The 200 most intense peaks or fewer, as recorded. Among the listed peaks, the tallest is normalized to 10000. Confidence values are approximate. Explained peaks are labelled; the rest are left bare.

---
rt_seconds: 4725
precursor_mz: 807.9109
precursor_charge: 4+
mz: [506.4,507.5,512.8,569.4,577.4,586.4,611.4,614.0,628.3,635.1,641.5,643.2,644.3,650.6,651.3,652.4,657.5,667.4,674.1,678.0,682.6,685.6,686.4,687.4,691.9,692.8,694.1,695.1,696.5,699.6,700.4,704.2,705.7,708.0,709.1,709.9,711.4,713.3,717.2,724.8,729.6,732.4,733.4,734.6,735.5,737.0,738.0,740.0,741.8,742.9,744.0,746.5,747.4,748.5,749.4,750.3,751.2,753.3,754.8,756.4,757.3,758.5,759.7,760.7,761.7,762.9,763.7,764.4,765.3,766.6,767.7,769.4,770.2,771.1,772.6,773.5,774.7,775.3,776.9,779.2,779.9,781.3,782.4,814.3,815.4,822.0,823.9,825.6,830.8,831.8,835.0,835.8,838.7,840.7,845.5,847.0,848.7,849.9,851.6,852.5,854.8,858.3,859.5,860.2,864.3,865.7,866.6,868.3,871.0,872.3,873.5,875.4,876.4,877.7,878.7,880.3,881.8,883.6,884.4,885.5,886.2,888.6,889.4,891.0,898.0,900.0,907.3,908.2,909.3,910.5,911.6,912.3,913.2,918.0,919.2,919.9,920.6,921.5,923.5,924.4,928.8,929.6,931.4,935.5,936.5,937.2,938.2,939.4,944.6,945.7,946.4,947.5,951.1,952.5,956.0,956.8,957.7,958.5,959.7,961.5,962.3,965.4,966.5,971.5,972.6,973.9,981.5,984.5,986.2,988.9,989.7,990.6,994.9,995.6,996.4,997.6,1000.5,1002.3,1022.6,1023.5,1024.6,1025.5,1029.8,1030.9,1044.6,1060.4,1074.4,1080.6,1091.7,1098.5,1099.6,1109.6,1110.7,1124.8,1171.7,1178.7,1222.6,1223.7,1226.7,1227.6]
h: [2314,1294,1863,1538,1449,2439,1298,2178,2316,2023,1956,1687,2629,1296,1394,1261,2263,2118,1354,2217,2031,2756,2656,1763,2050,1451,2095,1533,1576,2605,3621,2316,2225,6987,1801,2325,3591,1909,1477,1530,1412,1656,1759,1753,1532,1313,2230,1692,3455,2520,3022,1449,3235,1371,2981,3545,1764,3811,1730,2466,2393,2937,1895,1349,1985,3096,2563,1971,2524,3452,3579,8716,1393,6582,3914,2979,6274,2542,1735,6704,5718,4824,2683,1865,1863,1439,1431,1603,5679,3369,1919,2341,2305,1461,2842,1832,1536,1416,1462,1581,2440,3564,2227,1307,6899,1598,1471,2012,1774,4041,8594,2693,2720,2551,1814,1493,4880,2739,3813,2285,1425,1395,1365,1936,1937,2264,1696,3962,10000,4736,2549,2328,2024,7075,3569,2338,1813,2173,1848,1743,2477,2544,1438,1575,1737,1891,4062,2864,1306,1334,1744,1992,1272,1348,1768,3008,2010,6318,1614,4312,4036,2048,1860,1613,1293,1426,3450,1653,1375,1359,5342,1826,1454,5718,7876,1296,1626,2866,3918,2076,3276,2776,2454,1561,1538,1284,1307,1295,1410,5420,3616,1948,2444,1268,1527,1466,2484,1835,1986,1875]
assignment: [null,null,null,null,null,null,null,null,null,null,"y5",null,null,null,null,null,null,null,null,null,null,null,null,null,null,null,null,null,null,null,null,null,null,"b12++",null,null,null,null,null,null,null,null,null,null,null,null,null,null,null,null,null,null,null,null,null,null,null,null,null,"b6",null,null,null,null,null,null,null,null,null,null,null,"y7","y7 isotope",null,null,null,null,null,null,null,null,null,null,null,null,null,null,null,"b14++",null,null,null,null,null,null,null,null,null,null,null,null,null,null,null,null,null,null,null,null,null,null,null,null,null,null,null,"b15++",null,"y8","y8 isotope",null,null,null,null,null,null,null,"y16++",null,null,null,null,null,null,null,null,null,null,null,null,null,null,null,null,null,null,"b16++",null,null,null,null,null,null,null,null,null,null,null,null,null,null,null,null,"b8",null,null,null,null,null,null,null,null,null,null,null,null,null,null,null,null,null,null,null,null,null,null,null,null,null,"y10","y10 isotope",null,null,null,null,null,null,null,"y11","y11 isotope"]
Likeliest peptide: DEINKRTNAENEFVTIKKDVDGAYMTKV - near certain, 99%
Modifications: none
Precursor error: +0.4 ppm
Bond coverage: 11 of 27
Taxon: Homo sapiens
Observed mass: 3227.614 Da
Residues the ladder does not order: D1-R6, T7-N8, A9-E12, F13-V14, D19-V20, G22-A23, Y24-V28

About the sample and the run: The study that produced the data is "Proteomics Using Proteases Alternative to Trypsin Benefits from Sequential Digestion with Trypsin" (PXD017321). Derived from Schizosaccharomyces pombe OY26. Recorded for this sample: strain: oy26; material: whole cell lysate; extract: in-gel digest with AspN. Digestion enzyme: Asp-N. Spectra were recorded on LTQ Orbitrap Elite using CID fragmentation. MS2 resolution: low (0.5 m/z tolerance).